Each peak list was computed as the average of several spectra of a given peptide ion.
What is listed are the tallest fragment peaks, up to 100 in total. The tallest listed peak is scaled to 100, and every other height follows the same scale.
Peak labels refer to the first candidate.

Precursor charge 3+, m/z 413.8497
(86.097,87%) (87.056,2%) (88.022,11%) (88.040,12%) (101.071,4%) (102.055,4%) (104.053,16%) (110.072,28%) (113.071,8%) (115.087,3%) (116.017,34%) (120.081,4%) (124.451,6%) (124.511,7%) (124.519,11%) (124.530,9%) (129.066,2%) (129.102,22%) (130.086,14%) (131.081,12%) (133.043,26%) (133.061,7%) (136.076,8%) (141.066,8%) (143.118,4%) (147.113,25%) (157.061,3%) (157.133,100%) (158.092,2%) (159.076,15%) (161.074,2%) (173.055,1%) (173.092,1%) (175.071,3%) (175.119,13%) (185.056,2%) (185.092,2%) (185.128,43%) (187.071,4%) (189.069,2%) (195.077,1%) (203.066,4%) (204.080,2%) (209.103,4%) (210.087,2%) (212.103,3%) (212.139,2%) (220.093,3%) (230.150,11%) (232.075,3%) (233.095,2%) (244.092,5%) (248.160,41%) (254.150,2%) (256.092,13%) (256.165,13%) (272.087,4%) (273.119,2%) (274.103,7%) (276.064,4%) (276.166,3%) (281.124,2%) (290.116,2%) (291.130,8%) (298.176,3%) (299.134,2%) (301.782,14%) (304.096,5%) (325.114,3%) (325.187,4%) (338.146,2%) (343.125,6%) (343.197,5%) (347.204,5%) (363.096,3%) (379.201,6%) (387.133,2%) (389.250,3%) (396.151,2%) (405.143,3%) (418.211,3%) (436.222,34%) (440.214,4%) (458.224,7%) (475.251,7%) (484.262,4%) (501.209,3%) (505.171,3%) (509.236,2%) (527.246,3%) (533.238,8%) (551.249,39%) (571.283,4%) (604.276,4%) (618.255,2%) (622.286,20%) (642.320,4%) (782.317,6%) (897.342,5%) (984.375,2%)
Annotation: 147.113 = y1 +K; 248.160 = y2 +T; 379.201 = y3 +M; 436.222 = y4 +G; 551.249 = y5 +D; 622.286 = y6 +A; 782.317 = y7 +C(+57.02); 897.342 = y8 +D; 984.375 = y9 +S; 185.128 = b2 +AI; 256.165 = b3 +A; 343.197 = b4 +S; 458.224 = b5 +D; 618.255 = b6 +C(+57.02); 129.102 = y1-H2O; 130.086 = y1-NH3; 230.150 = y2-H2O; 418.211 = y4-H2O; 533.238 = y5-H2O; 604.276 = y6-H2O; 325.187 = b4-H2O; 440.214 = b5-H2O; 157.133 = a2; 131.081 = internal AS-CO; 141.066 = internal AS-H2O; 159.076 = internal AS; 161.074 = internal GM-CO; 173.055 = internal DG; 175.071 = internal SD-CO; 185.056 = internal SD-H2O; 187.071 = internal AD; 189.069 = internal GM; 203.066 = internal SD; 204.080 = internal C(+57.02)A-CO; 232.075 = internal C(+57.02)A; 233.095 = internal MT; 244.092 = internal ADG; 256.092 = internal ASD-H2O; 274.103 = internal ASD; 276.064 = internal DC(+57.02); 290.116 = internal GMT; 304.096 = internal DGM; 363.096 = internal SDC(+57.02); 405.143 = internal DGMT; 86.097 = immonium L/I; 88.040 = immonium D; 104.053 = immonium M; 133.043 = immonium C(cam)
Peptide matches: {"AIASDC(+57.02)ADGMTK": "high"}
Molecular formula: C48H82N14O20S2 | From protein: Dihydrolipoyl dehydrogenase (lpdA, P0A9P0) | Order not shown by the fragments: A1-I2

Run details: The analysed material came from Escherichia coli. Fragmentation technique: HCD.